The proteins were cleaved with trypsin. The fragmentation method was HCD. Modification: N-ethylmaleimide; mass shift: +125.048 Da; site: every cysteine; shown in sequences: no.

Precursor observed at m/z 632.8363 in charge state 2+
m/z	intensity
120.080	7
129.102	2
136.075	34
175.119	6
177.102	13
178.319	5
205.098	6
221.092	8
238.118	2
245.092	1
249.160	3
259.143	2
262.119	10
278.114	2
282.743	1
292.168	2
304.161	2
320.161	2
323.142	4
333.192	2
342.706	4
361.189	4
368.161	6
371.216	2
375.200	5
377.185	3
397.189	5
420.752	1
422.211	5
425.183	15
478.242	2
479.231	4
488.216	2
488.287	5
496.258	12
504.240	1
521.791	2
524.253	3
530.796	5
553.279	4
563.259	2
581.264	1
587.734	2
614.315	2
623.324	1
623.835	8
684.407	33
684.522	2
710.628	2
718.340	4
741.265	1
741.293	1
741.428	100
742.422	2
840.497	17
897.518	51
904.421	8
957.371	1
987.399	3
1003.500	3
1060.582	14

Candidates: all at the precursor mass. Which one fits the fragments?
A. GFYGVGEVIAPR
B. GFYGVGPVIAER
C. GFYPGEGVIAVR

Option B. Ion matches (b and y): 15 for A, 17 for B and 6 for C.

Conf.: 99%
Identified fragments:
120.080: F immonium
136.075: Y immonium
175.119: y(1)
177.102: a(2)
205.098: b(2)
221.092: internal YG
304.161: y(2)
320.161: internal YGV
342.706: y(6)++
368.161: b(3)
371.216: y(7)++
375.200: y(3)
377.185: internal YGVG
397.189: a(4)
420.752: y(8)++
425.183: b(4)
488.287: y(4)
496.258: a(5)
521.791: y(10)-H2O++
524.253: b(5)
530.796: y(10)++
563.259: b(6)-H2O
623.835: parent-H2O++
684.407: y(6)
741.428: y(7)
840.497: y(8)
897.518: y(9)
1060.582: y(10)